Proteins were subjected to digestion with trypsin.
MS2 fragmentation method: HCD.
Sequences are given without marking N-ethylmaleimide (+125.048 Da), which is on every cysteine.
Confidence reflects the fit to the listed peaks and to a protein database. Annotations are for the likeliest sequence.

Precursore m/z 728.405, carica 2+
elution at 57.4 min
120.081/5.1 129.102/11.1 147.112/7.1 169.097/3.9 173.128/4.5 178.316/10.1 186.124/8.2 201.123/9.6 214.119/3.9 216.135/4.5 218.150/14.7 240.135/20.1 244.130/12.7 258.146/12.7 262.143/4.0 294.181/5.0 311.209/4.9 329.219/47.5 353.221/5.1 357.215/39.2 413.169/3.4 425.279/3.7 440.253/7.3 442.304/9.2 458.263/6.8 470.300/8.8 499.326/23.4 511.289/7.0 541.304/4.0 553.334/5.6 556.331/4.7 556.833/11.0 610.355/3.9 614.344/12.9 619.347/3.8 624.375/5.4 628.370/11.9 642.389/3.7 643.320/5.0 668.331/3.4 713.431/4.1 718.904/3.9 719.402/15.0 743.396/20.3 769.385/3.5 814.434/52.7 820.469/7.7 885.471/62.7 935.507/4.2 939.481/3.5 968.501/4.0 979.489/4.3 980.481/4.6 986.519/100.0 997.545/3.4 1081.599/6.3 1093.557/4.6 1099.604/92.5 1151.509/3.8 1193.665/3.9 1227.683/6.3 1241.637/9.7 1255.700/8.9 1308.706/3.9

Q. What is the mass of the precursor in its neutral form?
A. 1454.795 Da. Working: subtract the proton mass 1.00728 from the m/z, then multiply by 2.

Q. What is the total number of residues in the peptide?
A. Residues: 15.

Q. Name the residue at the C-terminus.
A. Lysine, i.e. K.

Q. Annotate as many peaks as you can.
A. 147.11 y1 | 218.15 y2 | 499.33 y5 | 628.37 y6 | 743.40 y7 | 814.43 y8 | 885.47 y9 | 986.52 y10 | 1099.60 y11 | 1255.70 y13 | 201.12 b2 | 258.15 b3 | 357.22 b4 | 470.30 b5 | 642.39 b7 | 129.10 y1-H2O | 610.36 y6-H2O | 968.50 y10-H2O | 1081.60 y11-H2O | 541.30 y11-H2O²⁺ | 619.35 y13-H2O²⁺ | 240.14 b3-H2O | 553.33 b6-H2O | 624.38 b7-H2O | 939.48 b10-H2O | 173.13 a2 | 329.22 a4 | 442.30 a5 | 719.40 prec-H2O²⁺ | 169.10 internal-PA | 244.13 internal-SGV | 353.22 internal-PAIA | 413.17 internal-ADEP

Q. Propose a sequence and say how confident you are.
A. LSGVLTAADEPAIAK (0.99)

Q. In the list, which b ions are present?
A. b2, b3, b4, b5 and b7.

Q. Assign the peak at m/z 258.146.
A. The peak at m/z 258.146 is assigned to b3, which represents the first 3 residues (LSG), charge 1+.

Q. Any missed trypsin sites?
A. Zero.